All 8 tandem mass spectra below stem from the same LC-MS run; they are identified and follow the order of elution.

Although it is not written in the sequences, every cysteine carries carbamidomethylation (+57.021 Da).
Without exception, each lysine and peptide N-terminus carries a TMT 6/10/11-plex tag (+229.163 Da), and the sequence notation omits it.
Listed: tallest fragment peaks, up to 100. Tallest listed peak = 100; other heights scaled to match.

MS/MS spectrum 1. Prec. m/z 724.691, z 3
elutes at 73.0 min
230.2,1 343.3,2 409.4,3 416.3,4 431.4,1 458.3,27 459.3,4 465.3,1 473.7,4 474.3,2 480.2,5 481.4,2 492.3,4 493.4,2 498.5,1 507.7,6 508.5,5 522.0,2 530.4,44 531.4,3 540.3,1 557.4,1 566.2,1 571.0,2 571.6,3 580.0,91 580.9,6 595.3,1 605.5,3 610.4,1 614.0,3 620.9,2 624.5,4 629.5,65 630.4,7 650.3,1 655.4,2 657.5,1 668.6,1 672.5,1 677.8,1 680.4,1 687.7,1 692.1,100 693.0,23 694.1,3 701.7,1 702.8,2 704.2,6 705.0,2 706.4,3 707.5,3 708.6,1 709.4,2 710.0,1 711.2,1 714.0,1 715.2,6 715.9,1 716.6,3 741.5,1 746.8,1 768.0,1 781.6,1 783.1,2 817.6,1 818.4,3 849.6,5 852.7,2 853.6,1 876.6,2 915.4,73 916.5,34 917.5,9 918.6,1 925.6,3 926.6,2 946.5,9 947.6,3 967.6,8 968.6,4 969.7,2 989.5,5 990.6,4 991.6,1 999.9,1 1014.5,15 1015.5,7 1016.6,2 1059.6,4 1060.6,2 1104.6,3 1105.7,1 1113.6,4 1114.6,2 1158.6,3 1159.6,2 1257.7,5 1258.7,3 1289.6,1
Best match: SNSNNAEIVVPYDM[Oxidation]FAR [near certain, 99%]
Matched peaks: [(580.0, "b9^2"), (915.4, "y7"), (629.5, "b10^2"), (530.4, "b8^2"), (916.5, "y7+i"), (458.3, "y7^2"), (1014.5, "y8"), (946.5, "b7"), (1015.5, "y8+i"), (507.7, "y8^2"), (1257.7, "b10"), (1059.6, "b8"), (1113.6, "y9"), (1258.7, "b10+i"), (947.6, "b7+i"), (1158.6, "b9"), (614.0, "y10^2"), (818.4, "y6"), (1114.6, "y9+i"), (655.4, "y5"), (1060.6, "b8+i"), (1159.6, "b9+i")]

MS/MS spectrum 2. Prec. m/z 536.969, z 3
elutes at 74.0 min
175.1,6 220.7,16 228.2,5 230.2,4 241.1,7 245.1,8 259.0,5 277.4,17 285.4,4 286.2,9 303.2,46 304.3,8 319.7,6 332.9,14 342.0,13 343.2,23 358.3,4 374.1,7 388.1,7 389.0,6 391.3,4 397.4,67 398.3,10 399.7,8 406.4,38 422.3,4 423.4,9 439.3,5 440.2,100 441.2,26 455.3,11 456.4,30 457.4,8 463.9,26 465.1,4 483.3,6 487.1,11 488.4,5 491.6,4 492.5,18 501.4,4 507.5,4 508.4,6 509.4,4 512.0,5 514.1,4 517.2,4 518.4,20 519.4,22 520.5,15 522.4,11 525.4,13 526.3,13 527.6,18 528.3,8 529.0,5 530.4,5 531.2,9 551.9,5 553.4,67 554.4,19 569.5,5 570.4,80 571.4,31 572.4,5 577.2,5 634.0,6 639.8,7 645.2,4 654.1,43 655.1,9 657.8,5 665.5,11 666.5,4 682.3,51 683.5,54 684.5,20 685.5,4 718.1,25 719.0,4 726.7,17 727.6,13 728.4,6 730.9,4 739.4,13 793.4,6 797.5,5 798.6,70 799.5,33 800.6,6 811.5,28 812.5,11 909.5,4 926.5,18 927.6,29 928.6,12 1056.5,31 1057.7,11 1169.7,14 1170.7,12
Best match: LLNLDEELHQR [near certain, 99%]
Matched peaks: [(440.2, "y3"), (570.4, "b3"), (798.6, "b5"), (397.4, "y6-H2O^2"), (553.4, "y4"), (683.5, "b4"), (682.3, "y5"), (303.2, "y2"), (654.1, "b9^2"), (406.4, "y6^2"), (799.5, "b5+i"), (571.4, "b3+i"), (1056.5, "b7"), (456.4, "b2"), (927.6, "b6"), (811.5, "y6"), (441.2, "y3+i"), (463.9, "y7^2"), (718.1, "b10^2"), (343.2, "b1"), (684.5, "b4+i"), (554.4, "y4+i"), (926.5, "y7"), (277.4, "y4^2"), (220.7, "y3^2"), (1169.7, "b8"), (332.9, "y5-H2O^2"), (342.0, "y5^2"), (1170.7, "b8+i"), (928.6, "b6+i"), (812.5, "y6+i"), (665.5, "b4-H2O"), (1057.7, "b7+i"), (286.2, "y2-NH3"), (531.2, "precursor-H2O^3"), (399.7, "b5^2"), (457.4, "b2+i"), (793.4, "y6-H2O"), (634.0, "y10^2"), (175.1, "y1"), (529.0, "b7^2")]

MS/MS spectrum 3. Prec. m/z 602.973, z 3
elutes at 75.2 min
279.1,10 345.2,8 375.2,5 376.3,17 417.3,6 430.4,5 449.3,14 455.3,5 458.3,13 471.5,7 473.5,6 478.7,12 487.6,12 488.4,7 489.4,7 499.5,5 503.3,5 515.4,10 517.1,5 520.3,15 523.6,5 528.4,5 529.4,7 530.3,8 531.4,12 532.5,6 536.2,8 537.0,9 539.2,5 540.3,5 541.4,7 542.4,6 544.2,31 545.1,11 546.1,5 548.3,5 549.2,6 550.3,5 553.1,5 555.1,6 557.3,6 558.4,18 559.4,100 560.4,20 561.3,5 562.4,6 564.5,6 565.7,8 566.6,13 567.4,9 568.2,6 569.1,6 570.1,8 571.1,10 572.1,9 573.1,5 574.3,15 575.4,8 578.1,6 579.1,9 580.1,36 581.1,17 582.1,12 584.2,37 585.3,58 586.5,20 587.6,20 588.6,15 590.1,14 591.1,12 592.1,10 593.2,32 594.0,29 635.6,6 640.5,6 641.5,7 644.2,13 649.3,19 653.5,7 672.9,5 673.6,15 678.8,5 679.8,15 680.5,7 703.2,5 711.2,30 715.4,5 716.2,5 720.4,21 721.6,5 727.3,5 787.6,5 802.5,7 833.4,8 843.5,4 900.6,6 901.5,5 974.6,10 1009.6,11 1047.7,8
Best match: AMLNDSILAEANCR [very likely, 90%]
Matched peaks: [(580.1, "b9^2"), (544.2, "b8^2"), (720.4, "y6"), (649.3, "y5"), (520.3, "y4"), (449.3, "y3"), (974.6, "b7"), (571.1, "b9-H2O^2"), (833.4, "y7"), (641.5, "b4-H2O"), (417.3, "y7^2")]

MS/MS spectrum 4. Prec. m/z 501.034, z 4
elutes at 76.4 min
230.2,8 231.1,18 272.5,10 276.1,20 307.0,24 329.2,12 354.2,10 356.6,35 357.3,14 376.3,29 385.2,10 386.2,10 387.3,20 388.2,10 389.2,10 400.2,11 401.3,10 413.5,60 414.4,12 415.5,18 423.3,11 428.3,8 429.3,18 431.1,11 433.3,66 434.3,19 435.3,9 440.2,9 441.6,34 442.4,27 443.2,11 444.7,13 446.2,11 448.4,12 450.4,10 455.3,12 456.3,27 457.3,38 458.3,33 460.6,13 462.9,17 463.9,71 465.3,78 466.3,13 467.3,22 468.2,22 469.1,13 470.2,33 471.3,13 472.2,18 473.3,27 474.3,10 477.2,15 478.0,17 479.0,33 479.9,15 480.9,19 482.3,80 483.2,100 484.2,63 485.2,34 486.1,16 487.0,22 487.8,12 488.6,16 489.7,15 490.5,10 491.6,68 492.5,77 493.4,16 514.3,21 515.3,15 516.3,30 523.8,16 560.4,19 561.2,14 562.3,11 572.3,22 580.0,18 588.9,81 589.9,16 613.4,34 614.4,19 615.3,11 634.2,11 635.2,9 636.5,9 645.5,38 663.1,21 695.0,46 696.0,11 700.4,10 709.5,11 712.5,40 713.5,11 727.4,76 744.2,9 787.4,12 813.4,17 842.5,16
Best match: ANVVVIGAQWGDEGK [near certain, 99%]
Matched peaks: [(588.9, "y9^2"), (433.3, "y2"), (695.0, "y11^2"), (712.5, "b5"), (645.5, "y10^2"), (441.6, "b7^2"), (613.4, "b4"), (376.3, "y1"), (663.1, "b11^2"), (514.3, "b3"), (387.3, "a2"), (434.3, "y2+i"), (560.4, "y8^2"), (813.4, "b14^2"), (713.5, "b5+i")]

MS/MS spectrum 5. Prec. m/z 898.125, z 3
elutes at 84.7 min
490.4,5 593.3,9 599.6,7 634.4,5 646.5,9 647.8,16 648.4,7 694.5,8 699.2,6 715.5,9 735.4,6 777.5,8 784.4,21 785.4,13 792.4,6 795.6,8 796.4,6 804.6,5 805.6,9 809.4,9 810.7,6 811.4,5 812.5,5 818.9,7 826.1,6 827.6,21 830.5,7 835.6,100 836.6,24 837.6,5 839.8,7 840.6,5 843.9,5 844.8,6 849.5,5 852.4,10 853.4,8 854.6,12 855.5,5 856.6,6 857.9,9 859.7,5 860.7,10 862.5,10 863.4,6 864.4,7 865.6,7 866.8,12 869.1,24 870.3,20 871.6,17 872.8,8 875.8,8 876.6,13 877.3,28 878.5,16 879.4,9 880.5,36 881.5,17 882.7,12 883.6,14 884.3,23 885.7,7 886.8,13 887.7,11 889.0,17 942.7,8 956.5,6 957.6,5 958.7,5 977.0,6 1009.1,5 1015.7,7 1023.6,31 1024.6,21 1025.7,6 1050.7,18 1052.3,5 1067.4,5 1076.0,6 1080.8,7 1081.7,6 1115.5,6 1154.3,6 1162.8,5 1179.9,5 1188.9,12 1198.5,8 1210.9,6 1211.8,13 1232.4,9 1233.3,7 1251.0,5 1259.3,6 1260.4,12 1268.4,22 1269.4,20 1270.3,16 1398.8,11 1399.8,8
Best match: SFETTIDRDSINQFYLFNPR [near certain, 99%]
Matched peaks: [(835.6, "y13^2"), (880.5, "a6"), (1023.6, "b7"), (869.1, "b13^2"), (1024.6, "b7+i"), (1050.7, "y17^2"), (1188.9, "y19^2"), (1398.8, "y11"), (809.4, "y6"), (593.3, "b3"), (646.5, "y5"), (942.7, "b14^2"), (694.5, "b4"), (1399.8, "y11+i"), (1198.5, "y9"), (956.5, "y7")]

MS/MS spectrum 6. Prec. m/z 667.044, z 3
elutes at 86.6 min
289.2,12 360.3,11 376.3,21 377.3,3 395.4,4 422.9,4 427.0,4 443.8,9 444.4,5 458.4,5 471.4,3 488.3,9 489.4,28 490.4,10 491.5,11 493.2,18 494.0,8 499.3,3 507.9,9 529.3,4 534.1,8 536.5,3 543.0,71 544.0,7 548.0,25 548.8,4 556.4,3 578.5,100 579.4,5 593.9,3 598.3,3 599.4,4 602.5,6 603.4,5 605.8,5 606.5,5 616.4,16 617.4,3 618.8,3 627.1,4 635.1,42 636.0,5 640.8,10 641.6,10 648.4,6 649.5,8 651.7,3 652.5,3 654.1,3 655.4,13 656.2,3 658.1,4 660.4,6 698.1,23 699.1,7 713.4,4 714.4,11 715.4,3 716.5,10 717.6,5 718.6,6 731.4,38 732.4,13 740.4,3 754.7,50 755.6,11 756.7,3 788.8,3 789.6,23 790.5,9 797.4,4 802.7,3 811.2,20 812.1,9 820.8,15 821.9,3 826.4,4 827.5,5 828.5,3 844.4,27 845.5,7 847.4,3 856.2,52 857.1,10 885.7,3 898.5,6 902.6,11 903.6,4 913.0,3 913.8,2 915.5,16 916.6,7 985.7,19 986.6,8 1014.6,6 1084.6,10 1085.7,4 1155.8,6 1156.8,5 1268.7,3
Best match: FILDAPVVAIDQQANR [near certain, 99%]
Matched peaks: [(578.5, "b9^2"), (543.0, "b8^2"), (856.2, "b14^2"), (635.1, "b10^2"), (731.4, "y6"), (844.4, "y7"), (789.6, "b5"), (985.7, "b7"), (915.5, "y8"), (616.4, "y5"), (820.8, "b13^2"), (732.4, "y6+i"), (289.2, "y2"), (714.4, "y6-NH3"), (360.3, "y3"), (641.6, "y12^2"), (1084.6, "b8"), (488.3, "y4"), (507.9, "y9^2"), (790.5, "b5+i"), (443.8, "b6^2"), (534.1, "b8-H2O^2"), (986.6, "b7+i"), (916.6, "y8+i"), (845.5, "y7+i"), (1014.6, "y9"), (1155.8, "b9"), (718.6, "b4"), (458.4, "y8^2"), (1156.8, "b9+i"), (1085.7, "b8+i"), (713.4, "y6-H2O"), (826.4, "y7-H2O"), (599.4, "y5-NH3"), (617.4, "y5+i"), (715.4, "y6-NH3+i"), (598.3, "y5-H2O"), (1268.7, "b10")]

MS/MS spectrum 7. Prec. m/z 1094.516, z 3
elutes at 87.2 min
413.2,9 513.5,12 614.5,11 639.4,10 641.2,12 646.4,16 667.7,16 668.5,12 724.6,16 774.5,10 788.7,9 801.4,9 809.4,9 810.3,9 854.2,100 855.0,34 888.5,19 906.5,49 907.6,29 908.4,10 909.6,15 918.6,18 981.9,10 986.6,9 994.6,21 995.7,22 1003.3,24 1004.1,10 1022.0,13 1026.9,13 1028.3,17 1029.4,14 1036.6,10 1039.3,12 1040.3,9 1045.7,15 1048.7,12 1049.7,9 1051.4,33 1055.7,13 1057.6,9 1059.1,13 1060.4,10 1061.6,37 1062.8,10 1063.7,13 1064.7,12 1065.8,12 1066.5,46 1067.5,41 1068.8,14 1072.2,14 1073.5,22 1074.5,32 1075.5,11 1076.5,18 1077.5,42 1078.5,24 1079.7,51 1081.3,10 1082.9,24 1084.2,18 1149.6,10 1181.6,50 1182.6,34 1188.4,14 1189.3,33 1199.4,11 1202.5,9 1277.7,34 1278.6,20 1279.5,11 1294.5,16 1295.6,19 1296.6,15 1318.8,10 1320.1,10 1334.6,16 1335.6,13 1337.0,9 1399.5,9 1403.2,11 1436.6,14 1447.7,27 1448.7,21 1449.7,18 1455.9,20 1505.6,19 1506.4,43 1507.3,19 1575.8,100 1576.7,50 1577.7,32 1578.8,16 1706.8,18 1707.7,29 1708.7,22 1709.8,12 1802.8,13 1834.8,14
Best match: LGLTCNTCGAGLQPEWLDCPYCLTPR [near certain, 99%]
Matched peaks: [(854.2, "y13^2"), (1575.8, "b13"), (1576.7, "b13+i"), (1181.6, "y9"), (906.5, "y7"), (1066.5, "y8"), (1277.7, "b10"), (1182.6, "y9+i"), (1051.4, "b17^2"), (907.6, "y7+i"), (1447.7, "b12"), (1003.3, "y16^2"), (1448.7, "b12+i"), (1278.6, "b10+i"), (888.5, "b6"), (1706.8, "y13"), (646.4, "y5"), (1334.6, "b11 or y22^2"), (1294.5, "y10"), (1834.8, "y14"), (513.5, "b3"), (614.5, "b4"), (774.5, "b5"), (1318.8, "b21^2"), (1149.6, "b8"), (788.7, "b13^2"), (809.4, "y6")]

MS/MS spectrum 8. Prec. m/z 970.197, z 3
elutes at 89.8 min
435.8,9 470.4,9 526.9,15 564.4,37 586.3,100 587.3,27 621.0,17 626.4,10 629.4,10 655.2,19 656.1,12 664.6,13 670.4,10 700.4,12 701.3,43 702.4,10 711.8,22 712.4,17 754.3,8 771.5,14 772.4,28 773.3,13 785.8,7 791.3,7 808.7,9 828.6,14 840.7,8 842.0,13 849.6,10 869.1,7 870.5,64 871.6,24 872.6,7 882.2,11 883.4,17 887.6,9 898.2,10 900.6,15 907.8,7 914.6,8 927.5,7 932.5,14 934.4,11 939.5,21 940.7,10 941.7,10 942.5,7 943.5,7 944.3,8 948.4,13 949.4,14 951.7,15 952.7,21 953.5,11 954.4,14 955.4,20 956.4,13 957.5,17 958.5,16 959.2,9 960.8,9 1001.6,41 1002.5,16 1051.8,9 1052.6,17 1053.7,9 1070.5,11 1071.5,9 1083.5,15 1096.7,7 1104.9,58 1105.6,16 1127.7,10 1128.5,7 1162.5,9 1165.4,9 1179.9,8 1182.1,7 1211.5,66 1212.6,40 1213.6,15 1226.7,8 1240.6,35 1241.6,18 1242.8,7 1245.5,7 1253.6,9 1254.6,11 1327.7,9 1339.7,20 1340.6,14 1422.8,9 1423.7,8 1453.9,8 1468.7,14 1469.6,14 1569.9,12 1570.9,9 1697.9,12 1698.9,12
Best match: QTAVAAVSLGLSIEQPITQADPWQR [near certain, 99%]
Matched peaks: [(586.3, "y4"), (1211.5, "y10"), (870.5, "b7"), (701.3, "y5"), (1001.6, "y8"), (1212.6, "y10+i"), (564.4, "b10^2"), (1240.6, "b11"), (772.4, "y6"), (587.3, "y4+i"), (871.6, "b7+i"), (1339.7, "y11"), (1241.6, "b11+i"), (883.4, "y7-NH3"), (1052.6, "b9-H2O"), (957.5, "b8"), (1002.5, "y8+i"), (1105.6, "y20^2"), (771.5, "b6"), (1340.6, "y11+i"), (1468.7, "y12"), (1469.6, "y12+i"), (664.6, "b12^2"), (773.3, "y6+i"), (700.4, "b5"), (1697.9, "b15"), (1698.9, "b15+i"), (1569.9, "b14"), (702.4, "y5+i"), (898.2, "b16^2"), (629.4, "b4"), (670.4, "y11^2"), (1127.7, "b10"), (849.6, "b15^2"), (1422.8, "b13-H2O"), (1053.7, "b9-H2O+i"), (1570.9, "b14+i"), (1327.7, "b12"), (754.3, "y6-H2O or b6-NH3"), (1423.7, "b13-H2O+i"), (840.7, "b15-H2O^2"), (785.8, "b14^2"), (1128.5, "b10+i"), (791.3, "y13^2")]

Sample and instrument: The sample derives from Synechococcus elongatus PCC 7942 = FACHB-805. Protein cleavage by trypsin. Spectra from Orbitrap Fusion Lumos, fragmentation method CID. Fragment tolerance: 0.5 m/z.